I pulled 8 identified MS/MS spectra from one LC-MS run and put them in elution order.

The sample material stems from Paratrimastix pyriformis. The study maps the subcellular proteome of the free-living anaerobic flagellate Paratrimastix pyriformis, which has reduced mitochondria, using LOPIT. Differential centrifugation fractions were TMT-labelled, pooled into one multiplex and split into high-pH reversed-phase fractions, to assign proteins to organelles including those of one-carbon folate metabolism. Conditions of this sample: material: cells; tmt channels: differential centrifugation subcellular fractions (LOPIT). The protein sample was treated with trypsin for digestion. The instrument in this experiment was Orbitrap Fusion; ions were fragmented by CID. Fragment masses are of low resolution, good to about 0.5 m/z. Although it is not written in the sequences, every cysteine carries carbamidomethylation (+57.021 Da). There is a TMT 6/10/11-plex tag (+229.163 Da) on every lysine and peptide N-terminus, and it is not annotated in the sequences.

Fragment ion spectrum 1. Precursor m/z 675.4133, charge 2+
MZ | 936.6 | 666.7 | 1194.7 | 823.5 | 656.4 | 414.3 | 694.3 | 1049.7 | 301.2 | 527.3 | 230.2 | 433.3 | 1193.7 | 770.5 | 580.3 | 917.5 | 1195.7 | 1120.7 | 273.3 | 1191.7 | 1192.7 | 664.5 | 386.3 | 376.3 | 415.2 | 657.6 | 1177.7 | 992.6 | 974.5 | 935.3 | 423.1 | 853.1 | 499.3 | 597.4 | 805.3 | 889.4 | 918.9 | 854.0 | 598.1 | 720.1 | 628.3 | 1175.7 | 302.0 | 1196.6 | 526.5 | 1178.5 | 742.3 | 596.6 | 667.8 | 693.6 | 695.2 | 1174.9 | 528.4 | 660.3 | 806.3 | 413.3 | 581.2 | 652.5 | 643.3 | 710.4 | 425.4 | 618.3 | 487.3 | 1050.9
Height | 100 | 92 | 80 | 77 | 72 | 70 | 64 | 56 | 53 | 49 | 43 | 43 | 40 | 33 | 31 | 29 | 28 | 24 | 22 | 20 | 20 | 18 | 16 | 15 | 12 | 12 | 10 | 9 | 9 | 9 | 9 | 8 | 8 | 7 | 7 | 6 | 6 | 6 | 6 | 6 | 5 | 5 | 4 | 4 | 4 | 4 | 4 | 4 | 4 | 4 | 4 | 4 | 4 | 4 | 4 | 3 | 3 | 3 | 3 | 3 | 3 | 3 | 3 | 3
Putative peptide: AILENFGK (confidence 0.99)
Ion assignments: {"273.3": "a1+", "301.2": "b1+", "376.3": "y1+", "386.3": "a2+", "414.3": "b2+", "415.2": "b2+ isotope", "433.3": "y2+", "499.3": "a3+", "527.3": "b3+", "528.4": "b3+ isotope", "580.3": "y3+", "581.2": "y3+ isotope", "656.4": "b4+", "666.7": "precursor-H2O++", "694.3": "y4+", "695.2": "y4+ isotope", "770.5": "b5+", "823.5": "y5+", "917.5": "b6+", "936.6": "y6+", "974.5": "b7+", "1049.7": "y7+", "1050.9": "y7+ isotope"}

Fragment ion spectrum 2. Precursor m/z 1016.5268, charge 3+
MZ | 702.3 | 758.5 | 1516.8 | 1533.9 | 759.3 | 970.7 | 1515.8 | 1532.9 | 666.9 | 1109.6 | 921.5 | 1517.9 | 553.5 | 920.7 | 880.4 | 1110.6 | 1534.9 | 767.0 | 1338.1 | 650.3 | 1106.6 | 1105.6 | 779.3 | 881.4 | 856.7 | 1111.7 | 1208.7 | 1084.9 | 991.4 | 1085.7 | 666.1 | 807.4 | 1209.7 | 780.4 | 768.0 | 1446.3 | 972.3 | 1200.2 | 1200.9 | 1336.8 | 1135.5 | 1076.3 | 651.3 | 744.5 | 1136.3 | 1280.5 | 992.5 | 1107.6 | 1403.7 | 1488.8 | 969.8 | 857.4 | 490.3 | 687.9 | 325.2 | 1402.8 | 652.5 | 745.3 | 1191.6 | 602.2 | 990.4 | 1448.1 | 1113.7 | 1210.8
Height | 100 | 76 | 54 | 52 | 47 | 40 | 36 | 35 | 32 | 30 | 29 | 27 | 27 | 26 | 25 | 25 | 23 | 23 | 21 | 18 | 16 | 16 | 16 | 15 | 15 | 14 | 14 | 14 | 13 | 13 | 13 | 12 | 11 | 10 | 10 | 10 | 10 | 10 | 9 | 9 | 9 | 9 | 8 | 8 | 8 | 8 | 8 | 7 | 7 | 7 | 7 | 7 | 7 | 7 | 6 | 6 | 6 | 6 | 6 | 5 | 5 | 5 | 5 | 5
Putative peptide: REGWAFEPEAIPVQVTQTECNK (confidence 0.99)
Ion assignments: {"490.3": "y2+", "553.5": "b7++", "650.3": "y3+", "651.3": "y3+ isotope", "702.3": "b10++", "758.5": "b4+ or b11++", "767.0": "y11++", "779.3": "y4+", "780.4": "y4+ isotope", "856.7": "b13++", "880.4": "y5+", "881.4": "y5+ isotope", "920.7": "b14++", "972.3": "y15++", "991.4": "y6-NH3+", "992.5": "y6-NH3+ isotope", "1084.9": "b17++", "1105.6": "b7+", "1109.6": "y7+", "1110.6": "y7+ isotope", "1135.5": "b18++", "1191.6": "y8-NH3+", "1208.7": "y8+", "1209.7": "y8+ isotope", "1336.8": "y9+ or b21++", "1402.8": "b10+", "1515.8": "b11+", "1532.9": "y11+"}

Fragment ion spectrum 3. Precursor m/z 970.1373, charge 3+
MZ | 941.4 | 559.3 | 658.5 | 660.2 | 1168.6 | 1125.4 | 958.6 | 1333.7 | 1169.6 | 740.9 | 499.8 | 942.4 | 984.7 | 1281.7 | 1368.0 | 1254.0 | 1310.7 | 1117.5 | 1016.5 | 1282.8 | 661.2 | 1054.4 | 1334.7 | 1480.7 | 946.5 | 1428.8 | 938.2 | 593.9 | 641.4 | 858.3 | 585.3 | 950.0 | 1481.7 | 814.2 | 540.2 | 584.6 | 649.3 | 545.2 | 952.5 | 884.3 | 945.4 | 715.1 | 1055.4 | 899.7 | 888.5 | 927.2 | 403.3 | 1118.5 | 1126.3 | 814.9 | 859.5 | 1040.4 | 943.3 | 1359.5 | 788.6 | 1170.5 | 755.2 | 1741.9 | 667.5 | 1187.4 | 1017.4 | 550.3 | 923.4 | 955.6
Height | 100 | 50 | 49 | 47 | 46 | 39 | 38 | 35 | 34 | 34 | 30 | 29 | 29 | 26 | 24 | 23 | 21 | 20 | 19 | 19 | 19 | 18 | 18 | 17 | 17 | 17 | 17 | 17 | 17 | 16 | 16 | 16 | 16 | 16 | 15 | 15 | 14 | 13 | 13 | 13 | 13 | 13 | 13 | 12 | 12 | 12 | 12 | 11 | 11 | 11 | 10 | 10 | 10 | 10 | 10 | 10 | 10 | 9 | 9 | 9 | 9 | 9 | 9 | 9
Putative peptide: WEDPTSATSEFFINLGENTHLDR (confidence 0.99)
Ion assignments: {"403.3": "y3+", "540.2": "y4+", "545.2": "b2+", "559.3": "b8++", "641.4": "y5+ or y11++", "660.2": "b3+", "661.2": "b3+ isotope", "715.1": "y12++", "740.9": "b11++", "755.2": "y6+", "788.6": "y13++", "814.9": "b12++", "858.3": "b5+", "859.5": "b5+ isotope", "884.3": "y7+", "923.4": "y8-H2O+", "941.4": "y8+", "942.4": "y8+ isotope", "945.4": "b6+", "984.7": "b15++", "1016.5": "b7+", "1017.4": "b7+ isotope", "1054.4": "y9+", "1055.4": "y9+ isotope", "1117.5": "b8+", "1118.5": "b8+ isotope", "1125.4": "y20++", "1168.6": "y10+", "1169.6": "y10+ isotope", "1254.0": "b20++", "1281.7": "y11+", "1282.8": "y11+ isotope", "1333.7": "b10+", "1334.7": "b10+ isotope", "1368.0": "b22++", "1428.8": "y12+", "1480.7": "b11+", "1481.7": "b11+ isotope"}

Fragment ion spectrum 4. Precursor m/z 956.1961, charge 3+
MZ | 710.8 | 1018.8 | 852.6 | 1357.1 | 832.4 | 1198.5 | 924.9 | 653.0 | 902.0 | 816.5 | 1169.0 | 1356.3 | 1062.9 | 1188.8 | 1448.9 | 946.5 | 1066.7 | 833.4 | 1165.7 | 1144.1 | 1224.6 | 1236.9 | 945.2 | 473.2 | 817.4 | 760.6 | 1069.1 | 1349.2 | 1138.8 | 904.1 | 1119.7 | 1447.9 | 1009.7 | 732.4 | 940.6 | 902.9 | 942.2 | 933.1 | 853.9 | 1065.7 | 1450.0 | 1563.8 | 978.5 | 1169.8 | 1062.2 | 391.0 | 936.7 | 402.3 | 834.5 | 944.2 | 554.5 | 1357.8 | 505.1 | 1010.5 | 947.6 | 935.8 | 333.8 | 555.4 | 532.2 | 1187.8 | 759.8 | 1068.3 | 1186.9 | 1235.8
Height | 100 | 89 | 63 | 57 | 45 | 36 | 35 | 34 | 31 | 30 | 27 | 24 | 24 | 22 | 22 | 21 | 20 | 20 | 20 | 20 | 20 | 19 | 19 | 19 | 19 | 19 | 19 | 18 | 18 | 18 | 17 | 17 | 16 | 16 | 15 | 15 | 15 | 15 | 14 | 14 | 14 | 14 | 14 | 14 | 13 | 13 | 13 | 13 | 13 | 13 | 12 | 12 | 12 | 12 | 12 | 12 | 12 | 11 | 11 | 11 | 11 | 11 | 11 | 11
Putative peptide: ATAPFDKDDVLAVSFVTAASNLR (confidence 0.99)
Ion assignments: {"402.3": "y3+ or b2+", "473.2": "b3+", "653.0": "b8++", "710.8": "b9++", "732.4": "y7+", "816.5": "b11++", "832.4": "b6+", "833.4": "b6+ isotope", "902.0": "b13++", "945.2": "b14++", "978.5": "y9+", "1018.8": "b15++", "1065.7": "y10+", "1068.3": "b16++", "1235.8": "y12+", "1447.9": "y14+"}

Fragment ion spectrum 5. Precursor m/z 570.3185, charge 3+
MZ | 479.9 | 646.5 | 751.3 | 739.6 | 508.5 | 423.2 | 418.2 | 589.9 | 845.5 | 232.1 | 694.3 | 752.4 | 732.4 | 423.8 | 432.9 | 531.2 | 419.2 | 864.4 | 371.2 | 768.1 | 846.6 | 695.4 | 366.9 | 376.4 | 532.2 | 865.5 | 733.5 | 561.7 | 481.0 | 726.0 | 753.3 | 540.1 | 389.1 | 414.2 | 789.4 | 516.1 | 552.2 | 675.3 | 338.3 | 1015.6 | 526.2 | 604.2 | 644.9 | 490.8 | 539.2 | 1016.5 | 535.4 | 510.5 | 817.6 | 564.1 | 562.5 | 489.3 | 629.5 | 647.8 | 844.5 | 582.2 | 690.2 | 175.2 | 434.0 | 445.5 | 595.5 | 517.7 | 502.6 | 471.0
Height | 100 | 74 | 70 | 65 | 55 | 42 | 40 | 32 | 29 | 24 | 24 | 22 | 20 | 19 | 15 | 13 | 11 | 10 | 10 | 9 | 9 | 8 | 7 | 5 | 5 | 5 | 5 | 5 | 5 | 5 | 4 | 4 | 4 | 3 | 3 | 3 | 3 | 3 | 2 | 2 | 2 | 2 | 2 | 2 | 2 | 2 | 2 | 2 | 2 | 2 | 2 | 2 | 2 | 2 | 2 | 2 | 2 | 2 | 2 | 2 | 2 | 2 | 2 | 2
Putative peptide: SMVGAGLLGYLWGR (confidence 0.99)
Ion assignments: {"232.1": "y2+", "376.4": "y6++", "414.2": "b7-H2O++", "418.2": "y3+", "419.2": "y3+ isotope", "423.2": "b7++", "432.9": "y7++", "479.9": "b8++", "508.5": "b9++", "531.2": "y4+", "532.2": "y4+ isotope", "589.9": "b10++", "604.2": "b4+", "646.5": "b11++", "675.3": "b5+", "694.3": "y5+", "695.4": "y5+ isotope", "732.4": "b6+", "733.5": "b6+ isotope", "739.6": "b12++", "751.3": "y6+", "752.4": "y6+ isotope", "768.1": "b13++", "845.5": "b7+", "846.6": "b7+ isotope", "864.4": "y7+", "865.5": "y7+ isotope", "1015.6": "b9+"}

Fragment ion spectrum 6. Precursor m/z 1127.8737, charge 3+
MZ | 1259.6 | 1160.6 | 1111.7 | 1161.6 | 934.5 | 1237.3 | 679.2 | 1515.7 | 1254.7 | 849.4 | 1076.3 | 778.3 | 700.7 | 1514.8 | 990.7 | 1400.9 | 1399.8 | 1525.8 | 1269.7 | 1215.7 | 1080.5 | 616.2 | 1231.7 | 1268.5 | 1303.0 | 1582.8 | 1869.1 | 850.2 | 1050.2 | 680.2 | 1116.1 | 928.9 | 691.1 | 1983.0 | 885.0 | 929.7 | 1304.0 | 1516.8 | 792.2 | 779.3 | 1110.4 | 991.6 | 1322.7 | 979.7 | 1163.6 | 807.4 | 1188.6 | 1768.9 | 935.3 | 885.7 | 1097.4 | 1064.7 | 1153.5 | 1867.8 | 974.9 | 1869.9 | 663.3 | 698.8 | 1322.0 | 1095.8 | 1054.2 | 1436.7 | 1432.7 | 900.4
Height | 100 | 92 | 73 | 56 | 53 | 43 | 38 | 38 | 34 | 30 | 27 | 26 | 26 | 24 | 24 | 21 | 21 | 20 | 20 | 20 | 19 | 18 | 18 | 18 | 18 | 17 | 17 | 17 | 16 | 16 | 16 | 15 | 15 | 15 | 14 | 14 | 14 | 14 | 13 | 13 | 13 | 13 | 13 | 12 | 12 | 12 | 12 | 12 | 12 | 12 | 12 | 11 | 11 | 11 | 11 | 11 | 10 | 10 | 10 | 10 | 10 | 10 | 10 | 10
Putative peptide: VSCIDWYDGAEGWVDPAAPTLAVGFENGR (confidence 0.99)
Ion assignments: {"679.2": "y6+", "680.2": "y6+ isotope", "700.7": "y14++", "778.3": "y7+", "779.3": "y7+ isotope", "807.4": "y16++", "849.4": "y8+", "850.2": "y8+ isotope", "900.4": "y17++", "928.9": "y18++", "934.5": "b14++", "1076.3": "b17++", "1111.7": "b18++", "1153.5": "b7+", "1160.6": "y11+", "1161.6": "y11+ isotope", "1231.7": "y12+", "1268.5": "b8+", "1399.8": "y14+", "1400.9": "y14+ isotope", "1514.8": "y15+", "1525.8": "b11+", "1582.8": "b12+", "1768.9": "b13+", "1867.8": "b14+", "1983.0": "b15+"}

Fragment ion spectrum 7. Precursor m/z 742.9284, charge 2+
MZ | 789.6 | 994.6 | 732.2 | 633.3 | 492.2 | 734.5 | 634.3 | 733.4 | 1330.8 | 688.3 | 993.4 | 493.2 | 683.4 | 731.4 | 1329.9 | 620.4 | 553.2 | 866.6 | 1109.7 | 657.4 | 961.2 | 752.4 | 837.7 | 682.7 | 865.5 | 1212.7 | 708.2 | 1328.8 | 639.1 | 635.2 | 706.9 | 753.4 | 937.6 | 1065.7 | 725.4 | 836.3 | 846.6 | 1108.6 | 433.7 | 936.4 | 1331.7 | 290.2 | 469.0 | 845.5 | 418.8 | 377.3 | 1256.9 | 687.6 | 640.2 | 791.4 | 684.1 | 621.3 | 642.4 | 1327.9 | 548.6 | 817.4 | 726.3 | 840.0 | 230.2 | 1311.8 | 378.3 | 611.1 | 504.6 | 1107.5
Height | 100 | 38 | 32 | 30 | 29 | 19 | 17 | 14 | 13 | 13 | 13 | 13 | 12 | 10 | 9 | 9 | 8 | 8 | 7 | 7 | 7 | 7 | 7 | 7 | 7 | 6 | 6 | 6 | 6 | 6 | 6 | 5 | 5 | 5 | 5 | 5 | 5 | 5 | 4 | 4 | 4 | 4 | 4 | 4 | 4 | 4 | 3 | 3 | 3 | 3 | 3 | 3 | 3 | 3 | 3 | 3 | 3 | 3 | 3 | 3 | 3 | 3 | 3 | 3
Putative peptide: FDFLLAQFVR (confidence 0.99)
Ion assignments: {"377.3": "b1+", "492.2": "b2+", "493.2": "b2+ isotope", "620.4": "y5+", "733.4": "y6+", "752.4": "b4+", "846.6": "y7+", "865.5": "b5+", "936.4": "b6+", "993.4": "y8+", "1108.6": "y9+"}

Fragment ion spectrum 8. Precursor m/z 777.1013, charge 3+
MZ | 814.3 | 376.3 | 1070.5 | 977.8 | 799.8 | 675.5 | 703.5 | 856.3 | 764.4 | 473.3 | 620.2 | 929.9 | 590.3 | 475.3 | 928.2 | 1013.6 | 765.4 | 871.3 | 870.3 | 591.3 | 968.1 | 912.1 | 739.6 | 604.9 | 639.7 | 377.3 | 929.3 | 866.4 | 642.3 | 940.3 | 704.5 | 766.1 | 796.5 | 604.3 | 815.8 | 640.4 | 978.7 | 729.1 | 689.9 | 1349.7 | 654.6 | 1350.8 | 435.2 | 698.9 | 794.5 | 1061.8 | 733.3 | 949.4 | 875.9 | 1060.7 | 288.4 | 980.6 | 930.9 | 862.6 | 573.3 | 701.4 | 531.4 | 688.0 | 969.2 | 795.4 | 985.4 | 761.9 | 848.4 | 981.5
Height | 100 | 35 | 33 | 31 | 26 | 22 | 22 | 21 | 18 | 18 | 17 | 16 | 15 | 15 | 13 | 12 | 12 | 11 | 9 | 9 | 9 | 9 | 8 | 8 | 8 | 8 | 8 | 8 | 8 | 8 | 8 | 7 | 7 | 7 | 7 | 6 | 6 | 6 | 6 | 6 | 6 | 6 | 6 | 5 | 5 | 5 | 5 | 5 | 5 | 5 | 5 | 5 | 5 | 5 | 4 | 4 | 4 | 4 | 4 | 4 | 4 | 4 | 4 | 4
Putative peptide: ETLFNLIM[Oxidation]AANYLDVK (confidence 0.99)
Ion assignments: {"376.3": "y1+", "377.3": "y1+ isotope", "475.3": "y2+", "590.3": "y3+", "604.3": "b8++", "639.7": "b9++", "675.5": "b10++", "703.5": "y4+", "704.5": "y4+ isotope", "739.6": "y11-H2O++", "814.3": "b12++", "848.4": "y5-H2O+", "866.4": "y5+", "870.3": "b13++ or y13-H2O++", "928.2": "b14++", "977.8": "b15++", "980.6": "y6+", "981.5": "y6+ isotope", "1060.7": "b7+", "1349.7": "b10+", "1350.8": "b10+ isotope"}